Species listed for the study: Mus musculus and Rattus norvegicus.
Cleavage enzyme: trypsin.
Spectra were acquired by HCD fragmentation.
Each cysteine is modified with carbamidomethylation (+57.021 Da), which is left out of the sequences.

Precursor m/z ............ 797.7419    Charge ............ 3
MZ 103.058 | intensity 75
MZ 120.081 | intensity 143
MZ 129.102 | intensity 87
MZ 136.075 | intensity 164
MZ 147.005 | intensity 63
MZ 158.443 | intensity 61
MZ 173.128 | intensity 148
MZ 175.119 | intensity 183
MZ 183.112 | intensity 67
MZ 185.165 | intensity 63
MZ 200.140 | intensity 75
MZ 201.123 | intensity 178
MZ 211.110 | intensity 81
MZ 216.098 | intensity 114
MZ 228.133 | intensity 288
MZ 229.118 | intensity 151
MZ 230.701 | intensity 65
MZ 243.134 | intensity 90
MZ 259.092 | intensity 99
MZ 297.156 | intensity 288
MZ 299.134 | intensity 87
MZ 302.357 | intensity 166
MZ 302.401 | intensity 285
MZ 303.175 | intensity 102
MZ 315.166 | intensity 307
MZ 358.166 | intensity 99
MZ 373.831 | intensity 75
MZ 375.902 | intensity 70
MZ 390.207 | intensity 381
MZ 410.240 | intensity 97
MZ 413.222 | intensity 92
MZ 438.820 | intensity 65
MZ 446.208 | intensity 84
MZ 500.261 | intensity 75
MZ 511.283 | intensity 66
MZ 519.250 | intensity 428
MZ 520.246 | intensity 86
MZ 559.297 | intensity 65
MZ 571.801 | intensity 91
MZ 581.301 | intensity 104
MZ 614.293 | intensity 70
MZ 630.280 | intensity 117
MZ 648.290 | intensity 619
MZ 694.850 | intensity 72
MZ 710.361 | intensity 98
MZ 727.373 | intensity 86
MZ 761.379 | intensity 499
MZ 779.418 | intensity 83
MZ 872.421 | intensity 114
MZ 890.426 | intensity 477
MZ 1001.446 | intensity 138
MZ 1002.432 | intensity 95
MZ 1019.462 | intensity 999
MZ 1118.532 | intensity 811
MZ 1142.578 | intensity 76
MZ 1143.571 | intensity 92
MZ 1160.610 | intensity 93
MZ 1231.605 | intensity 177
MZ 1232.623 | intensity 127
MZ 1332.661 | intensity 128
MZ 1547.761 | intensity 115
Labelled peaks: 175.12 [y1] | 303.18 [y2] | 390.21 [y3] | 519.25 [y4] | 648.29 [y5] | 761.38 [y6] | 890.43 [y7] | 1019.46 [y8] | 1118.53 [y9] | 1231.61 [y10] | 1332.66 [y11] | 1547.76 [y13] | 228.13 [b2] | 315.17 [b3] | 559.30 [b5] | 1160.61 [b11] | 630.28 [y5-18] | 872.42 [y7-18] | 1001.45 [y8-18] | 1002.43 [y8-17] | 211.11 [b2-17] | 297.16 [b3-18] | 410.24 [b4-18] | 727.37 [b7-18] | 1142.58 [b11-18] | 1143.57 [b11-17] | 200.14 [a2] | 173.13 [internal-SI-28] | 183.11 [internal-SI-18] | 201.12 [internal-SI] | 216.10 [internal-TN] | 229.12 [internal-VE] | 243.13 [internal-EL] | 259.09 [internal-EE] | 358.17 [internal-VEE] | 446.21 [internal-NSIM] | 520.25 [y4 13C] | 1232.62 [y10 13C]
Proposed peptides:
  INSIMSVVTNTLVEELEESQR	99%
Mods: none; Formula: C100H171N27O38S; Error: +1.7 ppm; Share of listed intensity explained: 79%; Bond coverage: 15 of 20; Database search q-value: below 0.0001; Precursor neutral mass: 2390.204 Da